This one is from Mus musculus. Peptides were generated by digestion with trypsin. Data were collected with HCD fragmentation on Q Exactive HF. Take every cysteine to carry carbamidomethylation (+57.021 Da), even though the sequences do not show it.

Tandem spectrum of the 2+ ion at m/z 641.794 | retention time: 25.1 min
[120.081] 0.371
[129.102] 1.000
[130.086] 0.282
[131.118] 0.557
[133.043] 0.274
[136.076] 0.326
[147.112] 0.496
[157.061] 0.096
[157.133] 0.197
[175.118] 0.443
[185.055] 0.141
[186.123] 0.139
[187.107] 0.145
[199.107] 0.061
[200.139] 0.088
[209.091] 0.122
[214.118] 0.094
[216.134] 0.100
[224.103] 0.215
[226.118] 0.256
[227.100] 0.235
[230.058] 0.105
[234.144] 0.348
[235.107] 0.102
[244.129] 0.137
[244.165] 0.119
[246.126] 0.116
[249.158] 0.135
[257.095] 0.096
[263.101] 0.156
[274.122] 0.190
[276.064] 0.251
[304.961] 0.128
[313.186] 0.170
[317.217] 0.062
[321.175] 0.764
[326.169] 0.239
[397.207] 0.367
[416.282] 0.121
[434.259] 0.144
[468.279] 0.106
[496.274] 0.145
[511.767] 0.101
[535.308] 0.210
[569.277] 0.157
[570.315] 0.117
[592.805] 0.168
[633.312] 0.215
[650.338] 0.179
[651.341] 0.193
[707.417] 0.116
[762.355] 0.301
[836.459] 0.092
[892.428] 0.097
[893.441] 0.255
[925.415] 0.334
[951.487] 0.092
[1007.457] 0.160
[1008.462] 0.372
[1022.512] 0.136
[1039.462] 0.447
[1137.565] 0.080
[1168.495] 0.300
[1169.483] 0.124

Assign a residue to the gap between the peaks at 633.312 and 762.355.
The distance between the peaks is 129.043, which fits the residue mass of glutamate (E), 129.043.

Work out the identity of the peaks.
y1 = 175.12, y5 = 633.31, y6 = 762.36, y7 = 925.42, y8 = 1039.46, b2 = 244.13, b2-H2O = 226.12, b2-NH3 = 227.10, a2 = 216.13, immonium C(cam) = 133.04, immonium Y = 136.08

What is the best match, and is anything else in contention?
DKNYENALCR
Confidence: high

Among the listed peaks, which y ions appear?
y1, y5, y6, y7 and y8.

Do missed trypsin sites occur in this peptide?
1: after K2.

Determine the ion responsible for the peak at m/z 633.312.
mz=633.312; ion=y5; description=the last 5 residues (NALCR), charge 1+

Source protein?
Cytochrome c oxidase assembly protein COX19 (Cox19, Q8K0C8), residues 43 to 52.